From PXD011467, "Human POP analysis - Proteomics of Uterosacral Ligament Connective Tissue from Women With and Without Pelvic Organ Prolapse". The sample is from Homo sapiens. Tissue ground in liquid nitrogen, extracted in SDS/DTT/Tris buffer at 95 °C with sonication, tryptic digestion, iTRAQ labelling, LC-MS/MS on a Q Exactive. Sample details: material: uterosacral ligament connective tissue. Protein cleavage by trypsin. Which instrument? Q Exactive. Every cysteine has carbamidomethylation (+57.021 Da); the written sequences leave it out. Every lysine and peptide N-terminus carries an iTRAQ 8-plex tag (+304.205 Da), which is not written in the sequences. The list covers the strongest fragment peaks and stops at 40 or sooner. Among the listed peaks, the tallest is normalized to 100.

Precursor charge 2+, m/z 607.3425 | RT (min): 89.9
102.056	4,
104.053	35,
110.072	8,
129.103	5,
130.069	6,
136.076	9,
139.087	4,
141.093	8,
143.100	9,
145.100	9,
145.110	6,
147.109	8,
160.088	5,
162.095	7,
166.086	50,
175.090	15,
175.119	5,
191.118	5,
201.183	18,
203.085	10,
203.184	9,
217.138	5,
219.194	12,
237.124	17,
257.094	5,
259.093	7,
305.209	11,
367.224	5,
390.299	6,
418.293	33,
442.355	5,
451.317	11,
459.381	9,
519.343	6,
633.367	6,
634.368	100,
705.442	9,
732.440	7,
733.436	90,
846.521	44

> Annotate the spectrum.
y1 166.086 | y2 237.124 | b1 418.293 | b2 519.343 | b3 634.368 | b4 733.436 | b5 846.521 | a1 390.299 | a4 705.442 | int MA-CO 175.090 | int MA 203.085 | M immonium 104.053 | cleaved tag 305.209

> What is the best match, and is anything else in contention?
ITDVIMAF
Confidence: high, 99%

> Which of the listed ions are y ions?
y1 and y2.